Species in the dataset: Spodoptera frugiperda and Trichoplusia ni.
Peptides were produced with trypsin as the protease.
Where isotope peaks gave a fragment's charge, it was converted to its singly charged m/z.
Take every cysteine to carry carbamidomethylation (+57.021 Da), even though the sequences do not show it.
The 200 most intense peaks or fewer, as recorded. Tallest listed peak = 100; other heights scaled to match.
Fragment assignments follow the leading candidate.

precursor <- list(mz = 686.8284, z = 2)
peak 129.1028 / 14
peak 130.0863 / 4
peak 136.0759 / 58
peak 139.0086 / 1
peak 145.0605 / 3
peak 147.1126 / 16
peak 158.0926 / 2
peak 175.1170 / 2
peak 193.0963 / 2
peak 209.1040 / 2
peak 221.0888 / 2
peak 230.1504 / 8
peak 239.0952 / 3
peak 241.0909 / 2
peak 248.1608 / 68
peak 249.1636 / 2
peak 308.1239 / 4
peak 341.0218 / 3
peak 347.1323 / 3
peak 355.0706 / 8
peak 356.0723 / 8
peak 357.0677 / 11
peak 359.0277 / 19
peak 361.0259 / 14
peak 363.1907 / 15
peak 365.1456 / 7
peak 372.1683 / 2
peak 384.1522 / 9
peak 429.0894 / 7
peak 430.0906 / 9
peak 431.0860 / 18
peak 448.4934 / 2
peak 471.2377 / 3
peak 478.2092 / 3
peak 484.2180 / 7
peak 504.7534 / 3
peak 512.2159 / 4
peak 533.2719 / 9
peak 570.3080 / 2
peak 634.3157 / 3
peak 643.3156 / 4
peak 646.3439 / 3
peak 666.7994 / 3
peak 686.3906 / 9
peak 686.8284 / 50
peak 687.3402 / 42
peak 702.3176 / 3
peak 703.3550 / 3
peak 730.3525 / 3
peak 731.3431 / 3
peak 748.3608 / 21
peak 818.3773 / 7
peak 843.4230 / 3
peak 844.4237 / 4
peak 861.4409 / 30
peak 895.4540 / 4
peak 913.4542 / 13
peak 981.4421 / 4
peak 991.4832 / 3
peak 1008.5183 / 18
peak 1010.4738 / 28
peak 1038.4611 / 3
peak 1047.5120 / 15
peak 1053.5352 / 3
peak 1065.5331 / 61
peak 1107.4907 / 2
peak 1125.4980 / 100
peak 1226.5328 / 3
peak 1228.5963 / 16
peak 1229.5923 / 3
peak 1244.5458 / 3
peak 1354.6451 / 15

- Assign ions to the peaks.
  y1 +K (147.11); y2 +T (248.16); y3 +D (363.19); y4 +N(deam) (478.21); y5 +R (634.32); y6 +N (748.36); y7 +I (861.44); y8 +F (1008.52); y8^2 (504.75); y9 +G (1065.53); y9^2 (533.27); y10 +Y (1228.60); y11^2 +G (643.32); b2 +SG (145.06); b3 +Y (308.12); b4 +G (365.15); b5 +F (512.22); b8 +INR (895.45); b9 +N(deam) (1010.47); b10 +D (1125.50); b11 +T (1226.53); y1-18 (129.10); y1-17 (130.09); y2-18 (230.15); y6-18 (730.35); y6-17 (731.34); y7-18 (843.42); y7-17 (844.42); y8-17 (991.48); y9-18 (1047.51); b4-18 (347.13); b10-18 (1107.49); a5 (484.22); prec^2 (686.83); immonium Y (136.08); y2+i (249.16); y10+i (1229.59)

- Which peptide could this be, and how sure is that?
  SGYGFINRN(deam)DTK (99%)

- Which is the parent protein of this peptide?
  SFRICE_004647 (LOC118263282, A0A2H1WRS1, Spodoptera frugiperda), residues 53 to 64; it is shared, with other genes numbering 1.

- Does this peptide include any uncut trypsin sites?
  1: after R8.